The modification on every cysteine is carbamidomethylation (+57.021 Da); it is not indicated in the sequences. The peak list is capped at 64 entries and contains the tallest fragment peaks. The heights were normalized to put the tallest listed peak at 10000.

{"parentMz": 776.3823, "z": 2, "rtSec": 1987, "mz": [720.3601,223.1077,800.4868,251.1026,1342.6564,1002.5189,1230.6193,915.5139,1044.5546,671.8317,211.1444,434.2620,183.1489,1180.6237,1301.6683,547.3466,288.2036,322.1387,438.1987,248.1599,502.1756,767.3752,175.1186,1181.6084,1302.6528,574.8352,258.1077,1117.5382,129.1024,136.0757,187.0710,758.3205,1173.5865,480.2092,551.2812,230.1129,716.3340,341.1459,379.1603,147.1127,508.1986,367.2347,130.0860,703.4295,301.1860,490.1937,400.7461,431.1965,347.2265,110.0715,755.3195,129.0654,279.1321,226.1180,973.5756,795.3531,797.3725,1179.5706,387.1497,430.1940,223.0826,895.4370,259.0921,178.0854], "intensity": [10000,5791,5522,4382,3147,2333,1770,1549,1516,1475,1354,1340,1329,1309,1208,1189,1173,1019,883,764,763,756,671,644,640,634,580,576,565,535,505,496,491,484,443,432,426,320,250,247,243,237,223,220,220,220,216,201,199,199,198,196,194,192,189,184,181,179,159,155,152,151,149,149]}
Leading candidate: not identified

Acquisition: This sample is of Psylliodes chrysocephalus origin. Conditions of this sample: material: whole body, adult females (pool of 4). Peptides were produced with trypsin as the protease. Spectra were recorded on Q Exactive using HCD fragmentation.